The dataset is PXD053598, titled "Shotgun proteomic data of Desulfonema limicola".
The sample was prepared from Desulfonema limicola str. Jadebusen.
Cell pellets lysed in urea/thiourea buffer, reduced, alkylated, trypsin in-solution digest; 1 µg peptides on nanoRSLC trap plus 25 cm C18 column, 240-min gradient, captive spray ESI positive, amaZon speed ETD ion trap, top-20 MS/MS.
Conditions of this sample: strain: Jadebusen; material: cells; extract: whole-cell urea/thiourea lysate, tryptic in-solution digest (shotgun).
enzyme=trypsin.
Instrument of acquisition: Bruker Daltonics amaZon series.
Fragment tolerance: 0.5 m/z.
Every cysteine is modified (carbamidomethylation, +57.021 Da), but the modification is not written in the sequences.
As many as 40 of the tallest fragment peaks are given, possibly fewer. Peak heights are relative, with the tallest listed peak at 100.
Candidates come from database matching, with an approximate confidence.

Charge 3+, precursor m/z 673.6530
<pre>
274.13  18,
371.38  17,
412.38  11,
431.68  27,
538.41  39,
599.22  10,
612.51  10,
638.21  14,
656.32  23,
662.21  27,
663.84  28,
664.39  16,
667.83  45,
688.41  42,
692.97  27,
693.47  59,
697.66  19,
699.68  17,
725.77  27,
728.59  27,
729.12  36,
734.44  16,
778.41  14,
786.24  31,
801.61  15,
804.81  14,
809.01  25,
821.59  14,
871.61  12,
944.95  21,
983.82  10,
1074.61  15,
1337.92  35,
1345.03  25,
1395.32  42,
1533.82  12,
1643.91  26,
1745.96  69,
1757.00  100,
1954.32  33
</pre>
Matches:
  MMDADAPNVPIIQHPDVR, 90%
PTMs: none
Formula: C86H139N25O27S2
Precursor mass error: -16.9 ppm
Cleavages seen: 9 of 17
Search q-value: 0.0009
Source protein: 3-methylmercaptopropionyl-CoA dehydrogenase (acdA3, A0A975BA48)
Location: 332-349
Measured neutral mass: 2017.937 Da
Residues the ladder does not order: P7-V9, P10-H14, P15-D16, V17-R18
Marked peaks:
* 1757.00 = y16
* 1745.96 = b16
* 667.83 = p-H2O 3+
* 786.24 = y14 2+
* 728.59 = y13 2+
* 692.97 = y12 2+
* 944.95 = y17 2+
* 274.13 = y2
* 734.44 = y6-NH3
* 1074.61 = y9
* 821.59 = y15 2+
* 1533.82 = b14